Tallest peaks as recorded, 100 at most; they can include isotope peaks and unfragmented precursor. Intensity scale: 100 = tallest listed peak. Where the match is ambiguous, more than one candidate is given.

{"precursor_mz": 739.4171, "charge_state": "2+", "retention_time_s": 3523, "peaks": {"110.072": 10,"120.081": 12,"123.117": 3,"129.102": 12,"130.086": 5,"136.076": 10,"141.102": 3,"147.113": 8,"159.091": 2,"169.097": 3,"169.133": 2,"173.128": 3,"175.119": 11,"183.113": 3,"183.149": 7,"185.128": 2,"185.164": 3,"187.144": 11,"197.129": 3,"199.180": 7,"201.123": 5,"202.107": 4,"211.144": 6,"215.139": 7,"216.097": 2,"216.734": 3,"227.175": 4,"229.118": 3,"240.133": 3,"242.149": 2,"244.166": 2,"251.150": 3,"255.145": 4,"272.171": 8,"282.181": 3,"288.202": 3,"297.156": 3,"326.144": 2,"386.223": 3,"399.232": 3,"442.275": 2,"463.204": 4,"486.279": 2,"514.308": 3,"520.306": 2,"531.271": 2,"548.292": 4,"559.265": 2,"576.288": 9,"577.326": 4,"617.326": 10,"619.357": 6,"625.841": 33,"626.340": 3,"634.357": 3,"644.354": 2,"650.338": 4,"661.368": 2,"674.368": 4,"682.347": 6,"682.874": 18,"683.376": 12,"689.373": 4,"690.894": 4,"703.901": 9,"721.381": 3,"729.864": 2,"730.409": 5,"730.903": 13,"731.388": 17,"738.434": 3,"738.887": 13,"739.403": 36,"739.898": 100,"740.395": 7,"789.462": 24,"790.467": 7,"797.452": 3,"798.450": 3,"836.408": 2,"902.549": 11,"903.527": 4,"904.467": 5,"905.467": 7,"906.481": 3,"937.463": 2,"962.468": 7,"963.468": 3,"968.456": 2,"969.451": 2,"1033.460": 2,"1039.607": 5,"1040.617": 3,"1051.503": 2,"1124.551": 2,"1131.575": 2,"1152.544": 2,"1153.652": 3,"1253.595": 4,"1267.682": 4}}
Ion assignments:
y1 175.119
y2 272.171
y5 619.357
y7 789.462
y8 902.549
y9 1039.607
y9^2+ 520.306
y10 1153.652
y10^2+ 577.326
y11 1267.682
y11^2+ 634.357
y12^2+ 682.874
b2 211.144
b5 576.288
b6 689.373
y2-NH3 255.145
y7-H2O^2+ 386.223
y11-NH3^2+ 625.841
y12-NH3^2+ 674.368
b5-NH3 559.265
a2 183.149
a5 548.292
p-H2O^2+ 730.409
p-NH3^2+ 730.903
internal IS-CO 173.128
internal IS-H2O 183.113
internal IS 201.123
internal HI 251.150
internal PNN 326.144
internal PNNH 463.204
imm. H 110.072
imm. F 120.081
y11-NH3^2+ M+1 626.340
y12^2+ M+1 683.376
y7 M+1 790.467
y9 M+1 1040.617
What it could be: {"LPNNHIGISFIPR": "99%"}
Mods: none
Chemical formula: C68H108N20O17
Calculated monoisotopic mass: 1476.8201 Da
Explained intensity: 39%
Source protein: Filamin-B (Flnb, Q80X90)
Protein positions: 1957-1969
Species: Mus musculus
Likely interfering peptide: ILTTNTWSSELSK/2 at m/z 740.39, with y1 147.113, b2 227.175, y6 650.338, y8 937.463, y9 1051.503, y11 1253.595

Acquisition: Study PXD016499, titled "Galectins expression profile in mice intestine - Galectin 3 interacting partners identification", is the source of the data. Taxon: Mus musculus. The sample: strain: C57BL/6; material: jejunum enterocytes. Cleavage enzyme: trypsin. Fragmented by HCD.